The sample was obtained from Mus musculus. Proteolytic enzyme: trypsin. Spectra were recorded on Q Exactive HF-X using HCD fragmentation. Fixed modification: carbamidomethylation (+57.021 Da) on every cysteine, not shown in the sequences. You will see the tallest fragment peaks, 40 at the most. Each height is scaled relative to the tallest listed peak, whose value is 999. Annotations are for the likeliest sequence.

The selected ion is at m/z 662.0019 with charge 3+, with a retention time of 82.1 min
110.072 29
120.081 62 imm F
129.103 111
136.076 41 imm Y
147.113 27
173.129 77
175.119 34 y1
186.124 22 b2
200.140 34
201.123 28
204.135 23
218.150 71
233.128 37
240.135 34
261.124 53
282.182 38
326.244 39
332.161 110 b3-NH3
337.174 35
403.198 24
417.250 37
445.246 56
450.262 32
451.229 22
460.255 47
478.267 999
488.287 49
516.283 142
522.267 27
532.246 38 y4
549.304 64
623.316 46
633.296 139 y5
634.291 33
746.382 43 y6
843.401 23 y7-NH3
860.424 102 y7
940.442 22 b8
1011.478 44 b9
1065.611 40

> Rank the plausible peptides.
- GKYSEVFEAINITNNER (90%)

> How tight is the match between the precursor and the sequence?
Theory gives m/z 661.9972; the error is then +7.1 ppm.

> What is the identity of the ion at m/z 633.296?
m/z 633.296 = y5; the last 5 residues (TNNER), charge 1+.

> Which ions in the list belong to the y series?
y1, y4, y5, y6 and y7.

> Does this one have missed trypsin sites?
The count is 1, after K2.